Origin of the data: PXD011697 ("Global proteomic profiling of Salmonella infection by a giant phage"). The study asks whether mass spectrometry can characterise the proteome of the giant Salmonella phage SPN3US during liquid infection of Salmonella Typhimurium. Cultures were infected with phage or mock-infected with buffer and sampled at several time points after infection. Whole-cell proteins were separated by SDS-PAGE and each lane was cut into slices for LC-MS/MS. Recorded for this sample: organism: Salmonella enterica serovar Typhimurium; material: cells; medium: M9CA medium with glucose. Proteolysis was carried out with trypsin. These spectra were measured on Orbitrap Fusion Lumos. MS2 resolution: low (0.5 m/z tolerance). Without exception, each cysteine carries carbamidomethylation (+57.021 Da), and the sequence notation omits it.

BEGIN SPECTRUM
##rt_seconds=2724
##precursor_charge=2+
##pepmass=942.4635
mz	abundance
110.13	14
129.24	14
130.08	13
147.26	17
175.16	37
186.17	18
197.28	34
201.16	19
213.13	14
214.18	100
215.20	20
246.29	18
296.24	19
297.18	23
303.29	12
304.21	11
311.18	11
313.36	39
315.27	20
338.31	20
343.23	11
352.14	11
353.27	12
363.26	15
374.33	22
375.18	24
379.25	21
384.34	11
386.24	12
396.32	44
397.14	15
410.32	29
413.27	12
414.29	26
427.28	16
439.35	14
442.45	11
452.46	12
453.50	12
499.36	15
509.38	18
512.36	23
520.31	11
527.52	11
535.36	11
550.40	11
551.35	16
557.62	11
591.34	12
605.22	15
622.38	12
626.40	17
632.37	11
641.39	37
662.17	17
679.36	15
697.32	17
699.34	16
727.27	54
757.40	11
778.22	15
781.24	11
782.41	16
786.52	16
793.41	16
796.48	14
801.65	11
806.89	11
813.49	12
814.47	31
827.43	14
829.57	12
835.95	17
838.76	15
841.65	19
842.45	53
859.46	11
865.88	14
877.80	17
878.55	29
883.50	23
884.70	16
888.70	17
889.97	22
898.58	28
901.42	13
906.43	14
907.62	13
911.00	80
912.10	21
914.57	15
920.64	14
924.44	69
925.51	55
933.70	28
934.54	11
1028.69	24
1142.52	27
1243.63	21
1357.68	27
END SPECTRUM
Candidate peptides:
#1 VNVTINTNSVDTNHAER - 0.99
Modified residues: none | Elemental formula: C76H126N26O30 | Calculated mass: 1882.9133 Da | Error: -0.5 ppm | Bond coverage: 13 of 16
Peak identities: 214.18 [b2], 924.44 [y8-NH3], 727.27 [y6], 842.45 [y7], 396.32 [b4-H2O], 313.36 [b3], 641.39 [b6], 175.16 [y1], 933.70 [p-H2O²⁺], 1357.68 [y12], 1142.52 [y10], 414.29 [b4], 375.18 [y3], 512.36 [y4], 1243.63 [y11], 296.24 [b3-NH3], 186.17 [a2], 509.38 [b5-H2O], 835.95 [y15²⁺], 626.40 [y5], 786.52 [y14²⁺], 679.36 [y12²⁺], 397.14 [b4-H2O iso1], 499.36 [a5], 110.13 [H immonium], 386.24 [a4], 622.38 [y11²⁺], 304.21 [y2], 527.52 [b5]